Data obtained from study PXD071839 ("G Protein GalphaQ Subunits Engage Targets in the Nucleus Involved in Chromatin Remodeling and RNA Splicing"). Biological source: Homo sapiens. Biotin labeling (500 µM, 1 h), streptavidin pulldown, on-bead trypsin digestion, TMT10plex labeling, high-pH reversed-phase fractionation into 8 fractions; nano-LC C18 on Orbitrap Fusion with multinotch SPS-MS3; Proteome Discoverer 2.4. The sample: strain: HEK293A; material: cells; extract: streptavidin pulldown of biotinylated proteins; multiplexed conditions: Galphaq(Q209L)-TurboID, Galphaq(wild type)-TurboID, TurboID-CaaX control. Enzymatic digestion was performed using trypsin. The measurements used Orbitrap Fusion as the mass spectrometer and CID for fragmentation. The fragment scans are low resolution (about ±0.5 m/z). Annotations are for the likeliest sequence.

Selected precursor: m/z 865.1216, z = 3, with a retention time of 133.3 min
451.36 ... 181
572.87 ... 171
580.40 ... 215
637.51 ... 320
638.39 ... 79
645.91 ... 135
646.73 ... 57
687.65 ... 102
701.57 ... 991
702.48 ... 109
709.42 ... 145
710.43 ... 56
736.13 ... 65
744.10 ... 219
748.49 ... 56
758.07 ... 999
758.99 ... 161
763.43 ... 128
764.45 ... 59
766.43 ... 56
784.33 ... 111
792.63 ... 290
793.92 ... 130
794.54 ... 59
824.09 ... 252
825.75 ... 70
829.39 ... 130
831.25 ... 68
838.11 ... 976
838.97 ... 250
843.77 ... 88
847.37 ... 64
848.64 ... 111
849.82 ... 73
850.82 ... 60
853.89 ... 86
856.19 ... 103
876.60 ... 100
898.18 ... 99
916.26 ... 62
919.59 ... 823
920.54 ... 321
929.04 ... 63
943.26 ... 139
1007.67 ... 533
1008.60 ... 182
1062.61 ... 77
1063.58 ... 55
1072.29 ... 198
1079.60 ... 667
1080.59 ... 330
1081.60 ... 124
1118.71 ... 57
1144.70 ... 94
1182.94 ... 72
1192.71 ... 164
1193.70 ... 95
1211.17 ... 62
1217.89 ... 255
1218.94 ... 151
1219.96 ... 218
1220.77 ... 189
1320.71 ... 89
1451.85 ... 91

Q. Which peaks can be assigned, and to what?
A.
451.36: y1 +K(tmtpro)
580.40: y2 +E
709.42: y3 +E
919.59: y5 +PL
1079.60: y6 +C(cam)
1192.71: y7 +I
1320.71: y8 +Q
793.92: y10 2+ +HE
916.26: y12 2+ +IM
763.43: b4
876.60: b5 +I
1144.70: b7 +MH
572.87: b7 2+
637.51: b8 2+ +E
701.57: b9 2+ +Q
758.07: b10 2+ +I
838.11: b11 2+ +C(cam)
943.26: b13 2+ +PL
1072.29: b15 2+ +EE
1062.61: y6-NH3
1007.67: b14 2+ or b6
710.43: y3 isotope
764.45: b4 isotope
920.54: y5 isotope
1063.58: y6-NH3 isotope
1193.70: y7 isotope

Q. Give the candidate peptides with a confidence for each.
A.
1. (tmtpro)-ELSEIMHEQIC(cam)PLEEK(tmtpro), 0.99

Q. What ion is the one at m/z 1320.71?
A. Assignment for m/z 1320.71: y8, i.e. the last 8 residues (QICPLEEK), charge 1+.